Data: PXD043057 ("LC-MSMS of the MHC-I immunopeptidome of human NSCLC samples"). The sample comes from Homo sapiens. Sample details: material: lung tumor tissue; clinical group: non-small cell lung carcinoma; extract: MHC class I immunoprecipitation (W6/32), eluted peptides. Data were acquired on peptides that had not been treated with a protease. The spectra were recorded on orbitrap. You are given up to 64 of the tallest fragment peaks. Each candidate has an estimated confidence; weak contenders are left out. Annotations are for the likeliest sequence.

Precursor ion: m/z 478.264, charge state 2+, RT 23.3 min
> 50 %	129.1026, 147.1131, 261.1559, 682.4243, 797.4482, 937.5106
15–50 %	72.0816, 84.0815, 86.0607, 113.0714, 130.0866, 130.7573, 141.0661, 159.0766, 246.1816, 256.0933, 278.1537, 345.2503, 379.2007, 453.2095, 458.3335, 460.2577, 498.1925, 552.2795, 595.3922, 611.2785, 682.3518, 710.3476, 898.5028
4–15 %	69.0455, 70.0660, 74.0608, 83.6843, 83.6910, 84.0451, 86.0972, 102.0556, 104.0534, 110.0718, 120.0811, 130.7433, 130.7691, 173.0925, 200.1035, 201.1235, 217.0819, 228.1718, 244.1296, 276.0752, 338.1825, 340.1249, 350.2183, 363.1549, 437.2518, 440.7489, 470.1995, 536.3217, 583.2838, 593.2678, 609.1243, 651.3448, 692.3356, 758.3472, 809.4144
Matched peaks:
m/z 147.11: y1 +K
m/z 246.18: y2 +V
m/z 345.25: y3 +V
m/z 458.33: y4 +L
m/z 595.39: y5 +H
m/z 682.42: y6 +S
m/z 797.45: y7 +D
m/z 898.50: y8 +T
m/z 159.08: b2 +GT
m/z 498.19: b5 +DSH
m/z 611.28: b6 +L
m/z 710.35: b7 +V
m/z 809.41: b8 +V
m/z 129.10: y1-18
m/z 130.09: y1-17
m/z 228.17: y2-18
m/z 440.75: y8-18^2+
m/z 141.07: b2-18
m/z 256.09: b3-18
m/z 593.27: b6-18
m/z 692.34: b7-18
m/z 470.20: a5
m/z 583.28: a6
m/z 682.35: a7
m/z 217.08: int. TD
m/z 338.18: int. SHL
m/z 340.12: int. DSH
m/z 350.22: int. HLV
m/z 437.25: int. SHLV
m/z 453.21: int. DSHL
m/z 72.08: Imm-V
m/z 74.06: Imm-T
m/z 84.08: Imm-K-17
m/z 86.10: Imm-L/I
m/z 110.07: Imm-H
Possible peptides:
- GTDSHLVVK, probability 0.99
Modifications: none
Elemental formula: C41H70N12O14
Calculated monoisotopic mass: 954.5134 Da
Source protein: Arf-GAP with Rho-GAP domain, ANK repeat and PH domain-containing protein 1 (ARAP1, Q96P48)
Protein positions: 1249-1257
Organism: Homo sapiens
Residues the ladder does not order: none